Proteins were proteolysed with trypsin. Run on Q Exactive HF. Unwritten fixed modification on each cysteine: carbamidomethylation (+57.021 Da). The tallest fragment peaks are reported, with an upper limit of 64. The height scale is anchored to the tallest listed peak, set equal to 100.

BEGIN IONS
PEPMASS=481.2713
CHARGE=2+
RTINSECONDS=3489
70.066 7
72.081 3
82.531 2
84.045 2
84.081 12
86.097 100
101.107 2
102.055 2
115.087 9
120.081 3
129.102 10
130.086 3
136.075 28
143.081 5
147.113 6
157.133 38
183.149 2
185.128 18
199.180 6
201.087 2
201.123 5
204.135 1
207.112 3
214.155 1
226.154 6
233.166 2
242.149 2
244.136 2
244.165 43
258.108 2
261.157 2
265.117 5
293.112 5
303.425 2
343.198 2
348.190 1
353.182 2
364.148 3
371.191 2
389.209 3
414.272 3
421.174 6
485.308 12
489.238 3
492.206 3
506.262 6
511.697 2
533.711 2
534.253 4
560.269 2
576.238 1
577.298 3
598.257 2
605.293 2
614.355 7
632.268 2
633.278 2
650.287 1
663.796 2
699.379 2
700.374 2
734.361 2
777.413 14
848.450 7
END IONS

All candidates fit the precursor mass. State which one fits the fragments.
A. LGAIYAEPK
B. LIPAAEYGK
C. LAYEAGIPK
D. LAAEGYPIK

C, which is LAYEAGIPK. b and y ions matched in the spectrum: 4 for A, 3 for B, 11 for C and 6 for D.

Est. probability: 99%
Fragment ions: 70.066 immonium P, 84.045 immonium E-H2O, 84.081 immonium K-NH3, 86.097 immonium L/I, 101.107 immonium K, 102.055 immonium E, 129.102 y1-H2O+, 130.086 y1-NH3+, 136.075 immonium Y, 147.113 y1+, 157.133 a2+, 185.128 b2+, 201.087 int. EA, 226.154 y2-H2O+, 242.149 int. AGI, 244.165 y2+, 258.108 int. EAG, 265.117 int. YE-CO, 293.112 int. YE, 348.190 b3+, 364.148 int. AYE, 371.191 int. EAGI, 389.209 y7++, 414.272 y4+, 421.174 int. YEAG, 485.308 y5+, 577.298 a6+, 605.293 b6+, 614.355 y6+, 777.413 y7+, 848.450 y8+